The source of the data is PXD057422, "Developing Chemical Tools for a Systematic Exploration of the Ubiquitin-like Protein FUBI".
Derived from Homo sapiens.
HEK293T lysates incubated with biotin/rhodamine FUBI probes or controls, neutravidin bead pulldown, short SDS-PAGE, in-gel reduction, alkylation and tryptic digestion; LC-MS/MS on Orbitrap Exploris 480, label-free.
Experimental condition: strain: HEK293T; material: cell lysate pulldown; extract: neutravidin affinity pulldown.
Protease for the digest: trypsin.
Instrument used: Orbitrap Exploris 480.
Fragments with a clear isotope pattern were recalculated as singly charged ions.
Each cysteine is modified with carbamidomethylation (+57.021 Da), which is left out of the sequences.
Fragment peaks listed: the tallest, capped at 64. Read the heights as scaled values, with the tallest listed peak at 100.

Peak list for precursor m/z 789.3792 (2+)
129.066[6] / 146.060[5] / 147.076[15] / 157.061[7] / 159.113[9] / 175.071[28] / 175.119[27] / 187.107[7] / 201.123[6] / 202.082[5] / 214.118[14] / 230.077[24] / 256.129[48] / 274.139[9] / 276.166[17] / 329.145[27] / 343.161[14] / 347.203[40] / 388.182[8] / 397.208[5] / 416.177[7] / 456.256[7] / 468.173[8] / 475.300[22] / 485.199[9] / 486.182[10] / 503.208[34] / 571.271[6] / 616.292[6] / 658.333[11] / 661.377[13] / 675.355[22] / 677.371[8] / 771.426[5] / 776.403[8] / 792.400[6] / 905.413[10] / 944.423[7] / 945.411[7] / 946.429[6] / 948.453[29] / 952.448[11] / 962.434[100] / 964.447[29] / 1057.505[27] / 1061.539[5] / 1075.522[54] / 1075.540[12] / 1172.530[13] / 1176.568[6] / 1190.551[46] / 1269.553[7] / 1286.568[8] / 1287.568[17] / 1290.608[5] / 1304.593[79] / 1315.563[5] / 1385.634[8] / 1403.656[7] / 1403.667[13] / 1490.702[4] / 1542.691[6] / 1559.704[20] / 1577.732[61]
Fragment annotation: no ion series assigned
Peptide matches: no peptide assigned
Neutral mass: 1576.744 Da